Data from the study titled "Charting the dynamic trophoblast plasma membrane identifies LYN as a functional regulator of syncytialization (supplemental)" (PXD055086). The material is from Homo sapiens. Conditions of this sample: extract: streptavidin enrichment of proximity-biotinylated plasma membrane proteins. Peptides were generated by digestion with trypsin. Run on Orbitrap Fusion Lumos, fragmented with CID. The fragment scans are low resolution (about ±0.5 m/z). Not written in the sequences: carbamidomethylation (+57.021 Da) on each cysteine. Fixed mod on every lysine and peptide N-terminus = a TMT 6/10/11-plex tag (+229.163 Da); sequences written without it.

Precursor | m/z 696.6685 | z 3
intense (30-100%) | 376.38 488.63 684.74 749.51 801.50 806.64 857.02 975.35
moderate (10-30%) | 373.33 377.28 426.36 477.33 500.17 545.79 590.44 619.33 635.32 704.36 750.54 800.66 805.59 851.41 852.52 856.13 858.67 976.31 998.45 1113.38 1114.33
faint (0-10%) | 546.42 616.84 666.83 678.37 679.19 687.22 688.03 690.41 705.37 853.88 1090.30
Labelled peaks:
y3: 373.33
y5: 635.32
y6: 749.51
y8: 975.35
y8 2+: 488.63
y9: 1090.30
y9 2+: 545.79
y10 2+: 619.33
b4: 704.36
b5: 851.41
b5 2+: 426.36
b6: 998.45
b7: 1113.38
b11 2+: 800.66
b12 2+: 858.67
b4 iso1: 705.37
y6 iso1: 750.54
b5 iso1: 852.52
y8 iso1: 976.31
b7 iso1: 1114.33
What it could be:
1. EPTFFFDPENFDPTR - near certain, 99%
Modifications: only the fixed ones
Elemental formula: C95[13C]4H135N20[15N]O29
Share of listed intensity explained: 54%
Cleavages seen: 8 of 14
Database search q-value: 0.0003
Protein: Cholesterol side-chain cleavage enzyme, mitochondrial (CYP11A1, P05108)
Position in protein: 425-439
Measured neutral mass: 2086.984 Da